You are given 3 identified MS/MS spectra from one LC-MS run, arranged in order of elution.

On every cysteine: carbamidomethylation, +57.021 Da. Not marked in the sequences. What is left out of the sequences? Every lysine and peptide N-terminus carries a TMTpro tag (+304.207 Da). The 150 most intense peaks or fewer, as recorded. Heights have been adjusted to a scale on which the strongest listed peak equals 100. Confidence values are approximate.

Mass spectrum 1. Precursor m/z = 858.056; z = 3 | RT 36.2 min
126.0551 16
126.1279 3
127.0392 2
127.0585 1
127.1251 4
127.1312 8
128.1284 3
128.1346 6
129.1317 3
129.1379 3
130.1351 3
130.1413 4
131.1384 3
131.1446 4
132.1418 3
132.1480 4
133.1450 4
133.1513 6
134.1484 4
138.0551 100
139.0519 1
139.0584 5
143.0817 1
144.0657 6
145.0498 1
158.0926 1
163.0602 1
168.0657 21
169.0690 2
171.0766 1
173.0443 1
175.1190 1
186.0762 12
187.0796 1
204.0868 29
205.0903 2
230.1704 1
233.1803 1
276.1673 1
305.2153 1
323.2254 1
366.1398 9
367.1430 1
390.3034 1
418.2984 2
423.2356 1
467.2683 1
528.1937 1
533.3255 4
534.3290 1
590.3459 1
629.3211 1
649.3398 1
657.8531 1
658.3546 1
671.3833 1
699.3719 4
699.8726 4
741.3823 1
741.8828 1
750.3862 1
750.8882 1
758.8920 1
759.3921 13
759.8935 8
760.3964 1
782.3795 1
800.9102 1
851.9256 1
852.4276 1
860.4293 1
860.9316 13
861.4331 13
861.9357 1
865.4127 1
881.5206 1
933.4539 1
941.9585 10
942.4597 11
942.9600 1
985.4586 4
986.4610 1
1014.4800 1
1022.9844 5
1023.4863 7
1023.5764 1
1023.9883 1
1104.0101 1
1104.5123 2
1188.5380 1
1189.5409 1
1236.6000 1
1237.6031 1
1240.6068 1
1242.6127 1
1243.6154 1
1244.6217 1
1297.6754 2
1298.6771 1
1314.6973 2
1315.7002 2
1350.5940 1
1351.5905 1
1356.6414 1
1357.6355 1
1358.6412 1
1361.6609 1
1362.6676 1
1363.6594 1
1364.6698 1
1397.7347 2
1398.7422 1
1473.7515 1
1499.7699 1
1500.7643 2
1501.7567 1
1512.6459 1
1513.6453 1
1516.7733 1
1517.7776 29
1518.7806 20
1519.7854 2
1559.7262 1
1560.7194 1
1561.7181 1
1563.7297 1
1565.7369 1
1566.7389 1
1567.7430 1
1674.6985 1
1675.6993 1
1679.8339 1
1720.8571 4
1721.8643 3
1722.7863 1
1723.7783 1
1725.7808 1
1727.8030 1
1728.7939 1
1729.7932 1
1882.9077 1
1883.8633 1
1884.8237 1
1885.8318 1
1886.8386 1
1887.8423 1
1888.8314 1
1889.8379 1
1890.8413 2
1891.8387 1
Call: LDGSTN(HexNAc3Hex4)FTR
Probability: 0.90
Competing matches: none in contention
Modified residues: an N-glycan of composition HexNAc3Hex4 on N6
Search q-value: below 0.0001
Organism: Homo sapiens
Labelled peaks:
126.1279,reporter
127.1251,reporter
127.1312,reporter
128.1284,reporter
128.1346,reporter
129.1317,reporter
129.1379,reporter
130.1351,reporter
130.1413,reporter
131.1384,reporter
131.1446,reporter
132.1418,reporter
132.1480,reporter
133.1450,reporter
133.1513,reporter
134.1484,reporter
138.0551,HexNAc fragment
139.0584,HexNAc fragment isotope
144.0657,HexNAc fragment
168.0657,HexNAc-2H2O
169.0690,HexNAc-2H2O isotope
175.1190,y1
186.0762,HexNAc-H2O
187.0796,HexNAc-H2O isotope
204.0868,HexNAc
205.0903,HexNAc isotope
305.2153,tag ion
366.1398,HexHexNAc
367.1430,HexHexNAc isotope
418.2984,b1
533.3255,b2
534.3290,b2 isotope
759.3921,Y1++
759.8935,Y1++ isotope
760.3964,Y1++ 2nd isotope
860.9316,Y2++
861.4331,Y2++ isotope
861.9357,Y2++ 2nd isotope
941.9585,Y3++
942.4597,Y3++ isotope
942.9600,Y3++ 2nd isotope
1022.9844,Y4++
1023.4863,Y4++ isotope
1023.9883,Y4++ 2nd isotope
1104.0101,Y5++
1104.5123,Y5++ isotope
1314.6973,Y0
1315.7002,Y0 isotope
1517.7776,Y1
1518.7806,Y1 isotope
1519.7854,Y1 2nd isotope
1720.8571,Y2
1721.8643,Y2 isotope

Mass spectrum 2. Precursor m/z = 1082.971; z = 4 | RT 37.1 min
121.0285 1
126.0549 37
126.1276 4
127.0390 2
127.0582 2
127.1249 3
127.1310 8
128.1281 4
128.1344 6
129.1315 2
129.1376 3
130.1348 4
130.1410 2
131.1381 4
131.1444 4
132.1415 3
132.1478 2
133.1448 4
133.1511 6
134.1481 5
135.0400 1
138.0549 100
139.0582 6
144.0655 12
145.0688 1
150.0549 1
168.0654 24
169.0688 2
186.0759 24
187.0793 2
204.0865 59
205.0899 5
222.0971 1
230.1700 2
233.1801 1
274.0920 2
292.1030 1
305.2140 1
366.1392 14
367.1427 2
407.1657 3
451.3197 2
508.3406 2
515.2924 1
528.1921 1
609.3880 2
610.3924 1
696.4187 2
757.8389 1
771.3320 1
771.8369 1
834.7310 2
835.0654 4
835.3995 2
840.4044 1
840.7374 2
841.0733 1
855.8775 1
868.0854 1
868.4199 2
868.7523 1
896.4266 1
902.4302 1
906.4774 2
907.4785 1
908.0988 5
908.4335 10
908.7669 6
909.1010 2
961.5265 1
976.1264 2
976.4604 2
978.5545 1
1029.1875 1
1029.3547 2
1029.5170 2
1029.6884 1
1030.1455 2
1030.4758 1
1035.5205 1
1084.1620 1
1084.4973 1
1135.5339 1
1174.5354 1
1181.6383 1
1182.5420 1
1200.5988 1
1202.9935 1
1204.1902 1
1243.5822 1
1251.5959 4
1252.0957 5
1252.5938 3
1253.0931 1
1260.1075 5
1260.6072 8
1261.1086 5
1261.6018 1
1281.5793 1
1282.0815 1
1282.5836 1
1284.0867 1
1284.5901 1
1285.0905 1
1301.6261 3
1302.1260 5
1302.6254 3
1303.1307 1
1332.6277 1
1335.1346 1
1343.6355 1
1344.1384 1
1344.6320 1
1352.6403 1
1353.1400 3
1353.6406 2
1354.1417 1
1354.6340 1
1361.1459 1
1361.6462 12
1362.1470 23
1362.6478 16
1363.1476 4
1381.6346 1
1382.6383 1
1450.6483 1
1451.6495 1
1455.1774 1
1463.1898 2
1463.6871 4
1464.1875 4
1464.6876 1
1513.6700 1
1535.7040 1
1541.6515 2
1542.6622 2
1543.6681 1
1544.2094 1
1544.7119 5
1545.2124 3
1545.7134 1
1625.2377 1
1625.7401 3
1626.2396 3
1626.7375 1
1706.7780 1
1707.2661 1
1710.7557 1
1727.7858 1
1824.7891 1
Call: CIGRDECWCPANSTGK plus an N-glycan near 1810 Da; its composition is open
Probability: 0.90
Competing matches: none in contention
Labelled peaks:
126.1276,reporter
127.1249,reporter
127.1310,reporter
128.1281,reporter
128.1344,reporter
129.1315,reporter
129.1376,reporter
130.1348,reporter
130.1410,reporter
131.1381,reporter
131.1444,reporter
132.1415,reporter
132.1478,reporter
133.1448,reporter
133.1511,reporter
134.1481,reporter
138.0549,HexNAc fragment
139.0582,HexNAc fragment isotope
144.0655,HexNAc fragment
145.0688,HexNAc fragment isotope
168.0654,HexNAc-2H2O
169.0688,HexNAc-2H2O isotope
186.0759,HexNAc-H2O
187.0793,HexNAc-H2O isotope
204.0865,HexNAc
205.0899,HexNAc isotope
305.2140,tag ion
366.1392,HexHexNAc
367.1427,HexHexNAc isotope
451.3197,y1
508.3406,y2
528.1921,Hex2HexNAc
609.3880,y3
610.3924,y3 isotope
696.4187,y4
771.3320,b9++
771.8369,b9++ isotope
840.4044,Y0+++
840.7374,Y0+++ isotope
841.0733,Y0+++ 2nd isotope
906.4774,b5
907.4785,b5 isotope
908.0988,Y1+++
908.4335,Y1+++ isotope
908.7669,Y1+++ 2nd isotope
909.1010,Y1+++ 3rd isotope
1035.5205,b6
1260.1075,Y0++
1260.6072,Y0++ isotope
1261.1086,Y0++ 2nd isotope
1261.6018,Y0++ 3rd isotope
1361.6462,Y1++
1362.1470,Y1++ isotope
1362.6478,Y1++ 2nd isotope
1363.1476,Y1++ 3rd isotope
1463.1898,Y2++
1463.6871,Y2++ isotope
1464.1875,Y2++ 2nd isotope
1464.6876,Y2++ 3rd isotope
1513.6700,a9
1541.6515,b9
1542.6622,b9 isotope
1543.6681,b9 2nd isotope
1544.2094,Y3++
1625.2377,Y4++
1625.7401,Y4++ isotope
1626.2396,Y4++ 2nd isotope
1626.7375,Y4++ 3rd isotope

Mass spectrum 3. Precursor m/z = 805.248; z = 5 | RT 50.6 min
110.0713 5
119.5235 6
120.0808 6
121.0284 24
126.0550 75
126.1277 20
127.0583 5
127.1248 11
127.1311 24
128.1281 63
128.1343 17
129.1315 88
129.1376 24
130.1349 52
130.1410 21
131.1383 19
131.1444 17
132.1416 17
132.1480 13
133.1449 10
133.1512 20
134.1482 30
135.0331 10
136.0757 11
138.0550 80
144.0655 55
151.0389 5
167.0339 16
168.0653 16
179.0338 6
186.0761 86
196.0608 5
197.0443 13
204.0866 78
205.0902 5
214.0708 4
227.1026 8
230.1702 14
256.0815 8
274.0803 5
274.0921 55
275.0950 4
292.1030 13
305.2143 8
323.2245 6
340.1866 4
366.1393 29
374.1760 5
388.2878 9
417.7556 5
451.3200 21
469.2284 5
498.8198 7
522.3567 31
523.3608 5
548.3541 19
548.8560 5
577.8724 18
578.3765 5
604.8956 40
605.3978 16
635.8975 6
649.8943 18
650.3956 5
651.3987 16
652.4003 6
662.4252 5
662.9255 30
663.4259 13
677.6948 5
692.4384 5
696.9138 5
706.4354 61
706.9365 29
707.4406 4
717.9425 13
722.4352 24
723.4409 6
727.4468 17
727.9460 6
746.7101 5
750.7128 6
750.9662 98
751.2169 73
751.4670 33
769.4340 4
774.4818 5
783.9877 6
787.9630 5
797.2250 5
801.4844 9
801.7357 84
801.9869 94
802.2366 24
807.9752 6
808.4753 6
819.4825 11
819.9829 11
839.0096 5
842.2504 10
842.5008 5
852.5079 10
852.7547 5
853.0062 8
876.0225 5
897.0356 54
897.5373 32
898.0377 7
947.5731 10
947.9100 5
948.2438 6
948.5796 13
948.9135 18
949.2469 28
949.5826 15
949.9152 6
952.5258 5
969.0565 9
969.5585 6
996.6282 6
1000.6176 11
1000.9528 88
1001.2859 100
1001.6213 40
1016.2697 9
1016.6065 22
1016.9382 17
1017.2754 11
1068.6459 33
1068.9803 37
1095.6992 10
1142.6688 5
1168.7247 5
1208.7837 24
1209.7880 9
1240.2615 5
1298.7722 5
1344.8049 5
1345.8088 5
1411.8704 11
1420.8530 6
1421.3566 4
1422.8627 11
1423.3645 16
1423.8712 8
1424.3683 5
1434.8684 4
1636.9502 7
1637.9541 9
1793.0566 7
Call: KSATVIPEIEGIKAEAK and O-linked sugar of composition HexNAc2Hex2NeuAc1 (+1021.360 Da), position not fixed by the fragments
Probability: 0.90
Competing matches: none in contention
Labelled peaks:
126.1277,reporter
127.1248,reporter
127.1311,reporter
128.1281,reporter
128.1343,reporter
129.1315,reporter
129.1376,reporter
130.1349,reporter
130.1410,reporter
131.1383,reporter
131.1444,reporter
132.1416,reporter
132.1480,reporter
133.1449,reporter
133.1512,reporter
134.1482,reporter
138.0550,HexNAc fragment
144.0655,HexNAc fragment
168.0653,HexNAc-2H2O
186.0761,HexNAc-H2O
204.0866,HexNAc
205.0902,HexNAc isotope
227.1026,int(PE)
274.0921,NeuAc-H2O
275.0950,NeuAc-H2O isotope
292.1030,NeuAc
305.2143,tag ion
340.1866,int(IPE)
366.1393,HexHexNAc
451.3200,y1
469.2284,int(PEIE)
498.8198,b4++
522.3567,y2
523.3608,y2 isotope
548.3541,b5++
548.8560,b5++ isotope
577.8724,y5++
578.3765,y5++ isotope
604.8956,b6++
605.3978,b6++ isotope
651.3987,y3
652.4003,y3 isotope
662.9255,y7++
663.4259,y7++ isotope
717.9425,b8++
722.4352,y4
723.4409,y4 isotope
727.4468,y8++
727.9460,y8++ isotope
750.9662,Y0++++
751.2169,Y0++++ isotope
751.4670,Y0++++ 2nd isotope
774.4818,b9++
783.9877,y9++
801.7357,Y1++++
801.9869,Y1++++ isotope
802.2366,Y1++++ 2nd isotope
839.0096,b10++
897.0356,y11++
897.5373,y11++ isotope
898.0377,y11++ 2nd isotope
996.6282,b4
1000.9528,Y0+++
1001.2859,Y0+++ isotope
1001.6213,Y0+++ 2nd isotope
1068.6459,Y1+++
1068.9803,Y1+++ isotope
1095.6992,b5
1208.7837,b6
1209.7880,b6 isotope
1434.8684,b8
1793.0566,y11

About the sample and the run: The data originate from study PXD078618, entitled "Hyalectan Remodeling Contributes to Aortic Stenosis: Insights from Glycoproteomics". Derived from Homo sapiens. Experimental condition: material: aortic valve leaflet; extract: guanidine HCl extract, glycopeptide enriched (HILIC-Z); multiplexed groups: control valve, noncalcified and calcified regions of diseased valve, pooled reference. Proteins were subjected to digestion with trypsin. MS instrument: Orbitrap Ascend | fragmentation: HCD.